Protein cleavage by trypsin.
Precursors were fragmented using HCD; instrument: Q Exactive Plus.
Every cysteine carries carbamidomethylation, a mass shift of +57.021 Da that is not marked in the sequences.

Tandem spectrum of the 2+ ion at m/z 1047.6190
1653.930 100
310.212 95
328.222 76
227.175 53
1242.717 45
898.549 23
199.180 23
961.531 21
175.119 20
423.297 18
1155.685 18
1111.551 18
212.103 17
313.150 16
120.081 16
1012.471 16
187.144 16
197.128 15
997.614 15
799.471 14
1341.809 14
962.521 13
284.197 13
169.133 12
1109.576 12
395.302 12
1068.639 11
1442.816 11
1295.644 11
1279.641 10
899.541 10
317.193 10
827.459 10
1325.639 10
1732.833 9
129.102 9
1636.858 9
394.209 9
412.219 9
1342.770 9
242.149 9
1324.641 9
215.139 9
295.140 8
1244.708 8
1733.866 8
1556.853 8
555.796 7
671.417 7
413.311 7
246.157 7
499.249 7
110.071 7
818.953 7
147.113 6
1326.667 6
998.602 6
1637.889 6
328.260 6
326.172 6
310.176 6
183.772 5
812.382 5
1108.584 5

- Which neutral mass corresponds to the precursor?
  2093.223 Da, where the mass equals 2 times (m/z − 1.00728).

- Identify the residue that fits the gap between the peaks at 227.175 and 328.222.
  Gap: 101.047 | Match: threonine (T) | Residue mass: 101.048

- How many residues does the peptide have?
  Residue count: 20.

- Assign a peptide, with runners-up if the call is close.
  #1 ILTIPNTVSSAVVQQLLAAR, probability 0.99

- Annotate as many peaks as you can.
  175.119 y1, 187.144 int(LT-CO), 197.128 int(LT-H2O), 199.180 a2, 212.103 int(PN), 215.139 int(LT), 227.175 b2, 242.149 int(QL), 246.157 y2, 295.140 int(PNT-H2O), 310.212 b3-H2O, 313.150 int(PNT), 317.193 y3, 328.222 b3, 412.219 int(PNTV), 423.297 b4-H2O, 499.249 int(PNTVS), 671.417 y6, 799.471 y7, 818.953 y16-NH3++, 827.459 y16++, 898.549 y8, 997.614 y9, 1068.639 y10, 1155.685 y11, 1242.717 y12, 1442.816 y14, 1556.853 y15, 1653.930 y16